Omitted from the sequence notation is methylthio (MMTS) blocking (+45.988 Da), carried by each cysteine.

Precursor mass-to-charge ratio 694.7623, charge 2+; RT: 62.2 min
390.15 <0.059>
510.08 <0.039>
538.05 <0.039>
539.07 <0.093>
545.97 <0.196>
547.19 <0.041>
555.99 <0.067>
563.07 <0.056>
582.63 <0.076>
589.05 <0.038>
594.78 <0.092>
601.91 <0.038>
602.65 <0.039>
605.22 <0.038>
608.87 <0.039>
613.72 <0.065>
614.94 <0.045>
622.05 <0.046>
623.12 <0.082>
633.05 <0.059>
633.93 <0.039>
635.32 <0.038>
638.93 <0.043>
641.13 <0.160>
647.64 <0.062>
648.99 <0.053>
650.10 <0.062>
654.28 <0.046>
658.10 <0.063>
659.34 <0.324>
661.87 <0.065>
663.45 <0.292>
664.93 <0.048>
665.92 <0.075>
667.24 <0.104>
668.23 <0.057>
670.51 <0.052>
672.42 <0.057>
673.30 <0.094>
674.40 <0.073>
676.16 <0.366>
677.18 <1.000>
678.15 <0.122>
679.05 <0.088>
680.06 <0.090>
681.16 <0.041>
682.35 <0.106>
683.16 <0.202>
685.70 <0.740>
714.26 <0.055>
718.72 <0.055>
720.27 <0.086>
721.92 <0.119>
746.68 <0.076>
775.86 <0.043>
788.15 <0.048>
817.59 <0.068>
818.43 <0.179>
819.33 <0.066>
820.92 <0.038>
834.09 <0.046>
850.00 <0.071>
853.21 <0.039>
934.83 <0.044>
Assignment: [Gln->pyro-Glu]-QIDDTM[Oxidation]FCAGDK
Match confidence: 0.90
Formula: C56H85N13O22S3
Intensity explained: 13%
Bonds covered: 1 of 11
Source protein: Kallikrein-5 (KLK5, Q9Y337)
Position in protein: 224-235
Taxon: Homo sapiens
Residues whose order the peaks leave open: Q1-C8, A9-K12
Ions assigned: precursor-18^2+ = 685.70, y5 or b5-17 = 539.07, y4 = 390.15

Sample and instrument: Species listed for the study: Caenorhabditis elegans and Homo sapiens. Sample details: material: whole worms; extract: anti-HA immunoprecipitate; method: Orbitrap Fusion, CID ion trap. Proteolytic enzyme: trypsin. The experiment used CID for fragmentation. The fragment scans are low resolution (about ±0.5 m/z).